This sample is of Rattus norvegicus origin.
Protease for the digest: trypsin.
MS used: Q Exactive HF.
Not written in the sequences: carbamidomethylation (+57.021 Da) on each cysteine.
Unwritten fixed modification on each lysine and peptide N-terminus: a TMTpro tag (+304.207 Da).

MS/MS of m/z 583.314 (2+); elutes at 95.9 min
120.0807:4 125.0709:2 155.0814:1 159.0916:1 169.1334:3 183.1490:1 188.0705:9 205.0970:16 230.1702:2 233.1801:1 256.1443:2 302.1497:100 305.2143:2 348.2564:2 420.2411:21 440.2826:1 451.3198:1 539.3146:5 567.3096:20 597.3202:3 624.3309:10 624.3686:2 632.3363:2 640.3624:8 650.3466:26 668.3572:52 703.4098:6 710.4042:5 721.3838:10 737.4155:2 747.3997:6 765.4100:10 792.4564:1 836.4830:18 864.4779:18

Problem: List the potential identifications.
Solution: DFTPVPW
Probability correct: 0.99

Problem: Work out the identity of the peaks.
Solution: y_2 (302.1497); b_3 (668.3572); b_3-H2O (650.3466); b_1 (420.2411); b_2 (567.3096); a_5 (836.4830); b_5 (864.4779); y_1 (205.0970); b_4 (765.4100); a_3 (640.3624); b_4-H2O (747.3997); a_2 (539.3146); imm(F) (120.0807); intact tag (305.2143); a_4 (737.4155); imm(W) (159.0916)

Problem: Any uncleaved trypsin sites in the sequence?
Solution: No missed cleavages.

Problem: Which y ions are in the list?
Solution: y1 and y2.

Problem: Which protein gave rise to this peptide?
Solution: Protein phosphatase methylesterase 1 (Ppme1, Q4FZT2), residues 40 to 46.